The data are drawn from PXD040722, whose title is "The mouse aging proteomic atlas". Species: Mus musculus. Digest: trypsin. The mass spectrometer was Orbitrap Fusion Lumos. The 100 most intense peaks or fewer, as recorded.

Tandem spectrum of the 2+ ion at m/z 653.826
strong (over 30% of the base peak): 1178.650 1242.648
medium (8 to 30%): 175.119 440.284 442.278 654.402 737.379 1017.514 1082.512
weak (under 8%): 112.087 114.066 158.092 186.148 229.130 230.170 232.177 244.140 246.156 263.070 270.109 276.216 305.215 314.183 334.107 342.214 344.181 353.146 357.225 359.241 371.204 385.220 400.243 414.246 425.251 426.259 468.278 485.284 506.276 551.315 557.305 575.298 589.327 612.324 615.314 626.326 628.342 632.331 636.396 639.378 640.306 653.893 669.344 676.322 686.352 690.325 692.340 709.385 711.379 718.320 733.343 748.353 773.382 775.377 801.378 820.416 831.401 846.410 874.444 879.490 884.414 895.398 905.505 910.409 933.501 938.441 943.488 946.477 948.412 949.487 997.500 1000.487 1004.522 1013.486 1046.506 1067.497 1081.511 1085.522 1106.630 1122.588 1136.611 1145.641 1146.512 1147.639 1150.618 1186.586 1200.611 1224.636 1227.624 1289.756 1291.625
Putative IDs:
1. (tmtpro)-YM(ox)ADM(ox)IAR | 99%
Modified residues: a TMTpro tag on the N-terminus, oxidation on M2 and oxidation on M5 | Chemical formula: C49[13C]7H92N12[15N]2O17S2 | Calculated mass: 1305.6382 Da | Matched intensity: 31% | Bonds covered: 7 of 7 | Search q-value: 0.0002 | Protein: Carboxymethylenebutenolidase homolog (Cmbl, Q8R1G2) | Protein's organism: Mus musculus | Stretches of unproven order: none
Peak identities: 440.28 [a1]; 442.28 [y4-CH4SO]; 737.38 [b4-CH4SO]; 175.12 [y1]; 801.38 [b4]; 468.28 [b1]; 506.28 [y4]; 884.41 [b5-CH4SO]; 229.13 [y2-NH3]; 305.22 [intact tag]; 948.41 [b5]; 551.32 [b2-CH4SO]; 246.16 [y2]; 773.38 [a4]; 158.09 [y1-NH3]; 628.34 [y6-CH4SO]; 359.24 [y3]; 997.50 [b6-CH4SO]; 775.38 [y7-CH4SO]; 686.35 [b3]; 342.21 [y3-NH3]; 615.31 [b2]; 557.31 [y5-CH4SO]; 692.34 [y6]; 112.09 [Imm-R-NH3]